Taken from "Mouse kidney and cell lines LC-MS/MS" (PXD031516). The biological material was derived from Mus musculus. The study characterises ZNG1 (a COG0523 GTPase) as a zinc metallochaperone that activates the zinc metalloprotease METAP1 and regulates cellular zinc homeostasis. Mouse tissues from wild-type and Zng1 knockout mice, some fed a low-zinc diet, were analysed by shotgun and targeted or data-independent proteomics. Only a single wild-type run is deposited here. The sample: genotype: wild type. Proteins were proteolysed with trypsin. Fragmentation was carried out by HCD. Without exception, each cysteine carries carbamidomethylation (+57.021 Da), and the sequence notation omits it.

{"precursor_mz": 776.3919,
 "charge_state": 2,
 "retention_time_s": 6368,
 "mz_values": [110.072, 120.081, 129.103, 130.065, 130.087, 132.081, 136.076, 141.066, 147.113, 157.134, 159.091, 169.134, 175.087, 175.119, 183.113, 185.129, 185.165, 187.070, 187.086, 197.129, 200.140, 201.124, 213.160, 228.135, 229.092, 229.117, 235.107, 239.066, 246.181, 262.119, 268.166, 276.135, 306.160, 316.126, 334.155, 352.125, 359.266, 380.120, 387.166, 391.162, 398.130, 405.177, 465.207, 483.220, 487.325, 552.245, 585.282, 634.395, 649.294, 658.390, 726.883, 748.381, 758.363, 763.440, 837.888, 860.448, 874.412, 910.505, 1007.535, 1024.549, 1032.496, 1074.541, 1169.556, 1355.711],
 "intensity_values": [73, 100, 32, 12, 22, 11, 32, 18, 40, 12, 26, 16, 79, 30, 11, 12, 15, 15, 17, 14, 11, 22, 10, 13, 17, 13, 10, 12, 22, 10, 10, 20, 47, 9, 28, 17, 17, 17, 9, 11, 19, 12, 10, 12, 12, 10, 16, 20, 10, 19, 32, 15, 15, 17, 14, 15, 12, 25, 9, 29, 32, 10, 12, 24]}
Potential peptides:
1) ADGGNLNFEFQIVK | 99%
Formula: C70H106N18O22 | Monoisotopic mass: 1550.7729 Da | Bond coverage: 9 of 13 | Source protein: E3 SUMO-protein ligase RanBP2 (Ranbp2, Q9ERU9) | Protein positions: 1331-1344 | Order not fixed by the main ion series: A1-D2, G3-L6
Fragment ions: 120.081 = imm. F; 129.103 = y1-H2O; 130.087 = y1-NH3; 147.113 = y1; 187.070 = b2; 229.092 = GGN internal; 246.181 = y2; 359.266 = y3; 387.166 = EFQ-H2O internal; 391.162 = NFE internal; 398.130 = b5-NH3; 405.177 = EFQ internal; 487.325 = y4; 552.245 = FEFQ internal; 634.395 = y5; 763.440 = y6; 910.505 = y7; 1024.549 = y8